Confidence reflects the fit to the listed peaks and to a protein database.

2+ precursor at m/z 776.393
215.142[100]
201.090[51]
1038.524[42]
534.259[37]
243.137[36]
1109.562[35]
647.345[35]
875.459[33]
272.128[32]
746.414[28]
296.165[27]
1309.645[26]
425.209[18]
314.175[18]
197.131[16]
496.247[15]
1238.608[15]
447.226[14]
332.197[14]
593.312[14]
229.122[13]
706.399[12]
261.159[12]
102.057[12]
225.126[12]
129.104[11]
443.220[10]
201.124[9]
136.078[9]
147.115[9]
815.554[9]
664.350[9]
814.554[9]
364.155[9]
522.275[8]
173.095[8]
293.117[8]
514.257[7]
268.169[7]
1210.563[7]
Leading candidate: EIAEAYEVLSDANK (99%)
Explained intensity: 88% | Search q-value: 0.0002 | Taxon: Carnobacterium divergens | Precursor neutral mass: 1550.771 Da
Ion assignments:
102.06  a1
129.10  y1-H2O
136.08  imm(Y)
147.12  y1
173.10  internal AE-CO
201.09  internal AE
215.14  a2
225.13  b2-H2O
229.12  internal EV
243.14  b2
261.16  y2
272.13  internal AEA
293.12  internal YE
296.17  b3-H2O
314.18  b3
332.20  y3
364.16  internal EAY
425.21  b4-H2O
443.22  b4
447.23  y4
496.25  b5-H2O
514.26  b5
534.26  y5
647.35  y6
746.41  y7
875.46  y8
1038.52  y9
1109.56  y10
1238.61  y11
1309.65  y12

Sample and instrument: Sample details: material: bacterial cells; medium: meat simulation medium; time: exponential growth phase. The proteins were cleaved with trypsin. Instrument = Q Exactive HF-X; fragmentation = HCD.